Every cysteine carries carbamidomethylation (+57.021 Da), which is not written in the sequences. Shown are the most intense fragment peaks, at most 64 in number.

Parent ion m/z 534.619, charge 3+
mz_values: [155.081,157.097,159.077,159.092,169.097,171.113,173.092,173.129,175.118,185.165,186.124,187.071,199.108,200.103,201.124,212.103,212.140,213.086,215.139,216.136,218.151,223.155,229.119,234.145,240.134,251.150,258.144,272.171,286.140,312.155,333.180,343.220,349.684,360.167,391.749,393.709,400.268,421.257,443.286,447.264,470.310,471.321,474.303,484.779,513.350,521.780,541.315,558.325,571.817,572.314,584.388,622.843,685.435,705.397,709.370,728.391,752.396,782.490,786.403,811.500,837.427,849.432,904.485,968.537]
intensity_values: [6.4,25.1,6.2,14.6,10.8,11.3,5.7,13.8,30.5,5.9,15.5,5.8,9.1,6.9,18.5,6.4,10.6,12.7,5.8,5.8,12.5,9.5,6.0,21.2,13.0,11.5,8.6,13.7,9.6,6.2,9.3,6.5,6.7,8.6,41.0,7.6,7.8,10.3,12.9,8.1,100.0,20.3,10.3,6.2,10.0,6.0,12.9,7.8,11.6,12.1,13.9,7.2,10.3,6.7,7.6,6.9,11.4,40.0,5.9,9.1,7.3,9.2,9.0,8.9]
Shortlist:
- GKEVFHAQFGPAVSK	90%
Modifications: none
Theoretical neutral mass: 1600.8362 Da
Bonds covered: 6 of 14
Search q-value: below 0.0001
Species: Cupriavidus metallidurans
Neutral mass: 1600.835 Da
Order not shown by the fragments: G1-K2, E3-H6, A7-Q8, P11-V13, S14-K15
Annotation: b(2)-NH3 = 169.097 | b(2) = 186.124 | b(4)-NH3++ = 199.108 | y(2)-H2O = 216.136 | y(2) = 234.145 | y(5)++ = 251.150 | b(6)++ = 349.684 | y(6) = 558.325 | y(7) = 705.397 | y(9) = 904.485

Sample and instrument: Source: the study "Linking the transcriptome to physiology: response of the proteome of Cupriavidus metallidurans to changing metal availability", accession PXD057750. The analysed material came from Cupriavidus metallidurans CH34. Experimental condition: medium: Tris-buffered mineral salt medium with sodium gluconate. Proteins were digested with trypsin. Peptides were fragmented with HCD and the spectra were recorded on Orbitrap Exploris 480.